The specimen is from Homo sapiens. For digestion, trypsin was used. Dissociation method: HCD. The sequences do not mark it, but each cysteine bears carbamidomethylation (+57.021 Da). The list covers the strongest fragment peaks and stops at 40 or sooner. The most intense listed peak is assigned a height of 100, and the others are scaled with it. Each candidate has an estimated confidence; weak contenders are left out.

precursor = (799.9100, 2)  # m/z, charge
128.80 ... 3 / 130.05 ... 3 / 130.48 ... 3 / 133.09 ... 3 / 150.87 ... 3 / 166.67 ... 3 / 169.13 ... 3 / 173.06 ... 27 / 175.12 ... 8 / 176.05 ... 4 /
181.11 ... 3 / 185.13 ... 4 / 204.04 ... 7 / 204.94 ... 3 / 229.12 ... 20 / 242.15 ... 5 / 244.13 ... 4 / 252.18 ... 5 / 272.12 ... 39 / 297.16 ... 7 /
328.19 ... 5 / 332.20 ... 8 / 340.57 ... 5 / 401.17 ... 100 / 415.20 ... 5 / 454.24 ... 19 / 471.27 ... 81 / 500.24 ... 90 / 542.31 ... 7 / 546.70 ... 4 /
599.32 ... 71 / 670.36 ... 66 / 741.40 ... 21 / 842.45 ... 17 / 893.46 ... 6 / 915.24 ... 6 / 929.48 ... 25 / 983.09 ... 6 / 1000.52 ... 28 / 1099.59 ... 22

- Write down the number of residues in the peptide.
  A total of 16 residues.

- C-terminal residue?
  Residue: arginine (R).

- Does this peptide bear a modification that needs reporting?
  Yes. To be listed: carbamylation on the N-terminus.

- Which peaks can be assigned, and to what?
  175.12 -> y1+, 471.27 -> y4+, 542.31 -> y5+, 741.40 -> y8+, 842.45 -> y9+, 929.48 -> y10+, 1000.52 -> y11+, 1099.59 -> y12+, 173.06 -> b1+, 272.12 -> b2+, 401.17 -> b3+, 500.24 -> b4+, 454.24 -> y4-NH3+, 244.13 -> a2+, 229.12 -> int VE, 297.16 -> int PAQ, 328.19 -> int VEV

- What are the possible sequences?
  [Carbamyl]-EVEVVASTAAGAPAQR, probability 0.99

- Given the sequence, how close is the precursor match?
  Theory gives m/z 799.9103; the error is then -0.3 ppm.

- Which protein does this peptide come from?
  KN motif and ankyrin repeat domain-containing protein 2 (KANK2, Q63ZY3), residues 338 to 353.

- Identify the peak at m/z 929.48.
  m/z 929.48 is assigned as y10+, that is, the last 10 residues (STAAGAPAQR), charge 1+.

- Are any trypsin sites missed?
  Missed sites: 0.